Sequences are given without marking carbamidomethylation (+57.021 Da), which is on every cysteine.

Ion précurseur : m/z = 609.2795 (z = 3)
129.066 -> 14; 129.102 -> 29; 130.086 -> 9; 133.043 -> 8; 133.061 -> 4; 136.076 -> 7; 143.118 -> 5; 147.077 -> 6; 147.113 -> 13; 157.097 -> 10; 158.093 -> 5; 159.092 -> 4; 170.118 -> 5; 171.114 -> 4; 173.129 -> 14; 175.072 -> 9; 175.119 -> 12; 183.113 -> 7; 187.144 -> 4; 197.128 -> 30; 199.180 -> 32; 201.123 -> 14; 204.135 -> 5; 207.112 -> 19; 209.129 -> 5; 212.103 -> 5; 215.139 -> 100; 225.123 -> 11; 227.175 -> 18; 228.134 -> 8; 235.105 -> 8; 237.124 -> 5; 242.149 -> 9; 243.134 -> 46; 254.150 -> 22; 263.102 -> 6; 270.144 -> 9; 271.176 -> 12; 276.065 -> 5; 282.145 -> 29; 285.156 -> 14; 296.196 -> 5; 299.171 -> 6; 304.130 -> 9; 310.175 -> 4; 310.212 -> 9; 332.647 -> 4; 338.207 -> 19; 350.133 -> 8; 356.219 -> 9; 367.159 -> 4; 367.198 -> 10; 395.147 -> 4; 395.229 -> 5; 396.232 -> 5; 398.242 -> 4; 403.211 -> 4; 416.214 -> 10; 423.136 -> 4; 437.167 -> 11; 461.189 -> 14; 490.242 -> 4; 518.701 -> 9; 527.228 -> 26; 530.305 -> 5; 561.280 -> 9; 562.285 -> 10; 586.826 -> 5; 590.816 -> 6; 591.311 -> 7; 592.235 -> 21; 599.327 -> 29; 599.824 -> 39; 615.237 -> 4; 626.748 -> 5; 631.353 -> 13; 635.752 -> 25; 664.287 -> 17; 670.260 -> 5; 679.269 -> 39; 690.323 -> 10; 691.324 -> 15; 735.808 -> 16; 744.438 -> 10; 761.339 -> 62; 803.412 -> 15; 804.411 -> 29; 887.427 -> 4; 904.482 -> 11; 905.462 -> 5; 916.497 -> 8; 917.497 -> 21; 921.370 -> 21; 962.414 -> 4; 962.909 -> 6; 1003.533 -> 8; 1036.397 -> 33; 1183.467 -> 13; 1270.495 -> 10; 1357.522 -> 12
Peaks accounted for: 147.11 = y1 +K, 310.18 = y2 +Y, 367.20 = y3 +G, 527.23 = y4 +C, 664.29 = y5 +H, 332.65 = y5 2+, 761.34 = y6 +P, 921.37 = y7 +C, 461.19 = y7 2+, 1036.40 = y8 +D, 518.70 = y8 2+, 1183.47 = y9 +F, 592.24 = y9 2+, 1270.50 = y10 +S, 635.75 = y10 2+, 1357.52 = y11 +S, 679.27 = y11 2+, 735.81 = y12 2+ +L, 243.13 = b2 +EI, 356.22 = b3 +I, 905.46 = b8, 129.10 = y1-H2O, 130.09 = y1-NH3, 147.08 = y2-NH3 2+, 626.75 = y10-H2O 2+, 670.26 = y11-H2O 2+, 225.12 = b2-H2O, 338.21 = b3-H2O, 215.14 = a2, 173.13 = LS-CO internal, 175.07 = SS internal, 183.11 = LS-H2O internal, 199.18 = II-CO internal, 201.12 = LS internal, 227.18 = II internal, 263.10 = FD internal, 276.07 = DC internal, 350.13 = SFD internal, 395.15 = CPH internal, 423.14 = FDC internal, 437.17 = SSFD internal, 615.24 = PHCGY internal, 133.04 = immonium C(cam), 136.08 = immonium Y
Plausible peptides:
* EIILSSFDCPHCGYK (99%)
Elemental formula: C80H120N20O25S2 | Cleavages seen: 13 of 14 | Precursor neutral mass: 1824.817 Da

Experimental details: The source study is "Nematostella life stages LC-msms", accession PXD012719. Organism(s): Nematostella vectensis. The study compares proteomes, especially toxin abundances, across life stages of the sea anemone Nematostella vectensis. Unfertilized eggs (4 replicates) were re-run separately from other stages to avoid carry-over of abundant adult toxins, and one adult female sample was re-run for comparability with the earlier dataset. Proteolysis was carried out with trypsin. Instrument used: Q Exactive. Fragmentation used: HCD.